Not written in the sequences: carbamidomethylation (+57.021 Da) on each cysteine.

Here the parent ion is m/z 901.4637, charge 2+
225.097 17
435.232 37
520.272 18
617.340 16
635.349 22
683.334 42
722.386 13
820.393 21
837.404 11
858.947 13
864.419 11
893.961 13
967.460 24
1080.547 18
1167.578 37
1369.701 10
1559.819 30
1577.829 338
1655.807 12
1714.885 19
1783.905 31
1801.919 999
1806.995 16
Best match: SHPLSISIFHYGTSQK
Estimated confidence: very strong
Modifications: none
Molecular formula: C82H124N22O24
Theoretical neutral mass: 1800.9159 Da
Mass error: -1.7 ppm
Cleavages seen: 10 of 15
Protein: S-adenosylmethionine synthase isoform type-2 (Mat2a, Q3THS6)
Taxon: Mus musculus
Measured neutral mass: 1800.913 Da
Peak identities: 1801.92 p; 1577.83 y(14); 683.33 y(6); 435.23 b(4); 1167.58 y(10); 1559.82 y(14)-H2O; 967.46 y(8); 635.35 b(6); 820.39 y(7); 1714.89 y(15); 1080.55 y(9); 520.27 y(5); 225.10 b(2); 617.34 b(6)-H2O; 722.39 b(7); 1655.81 b(15)

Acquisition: The sample was prepared from Mus musculus. Enzymatic digestion was performed using trypsin. The instrument used was timsTOF Pro. Fragment peaks have been charge-reduced to 1+ wherever their charge could be determined.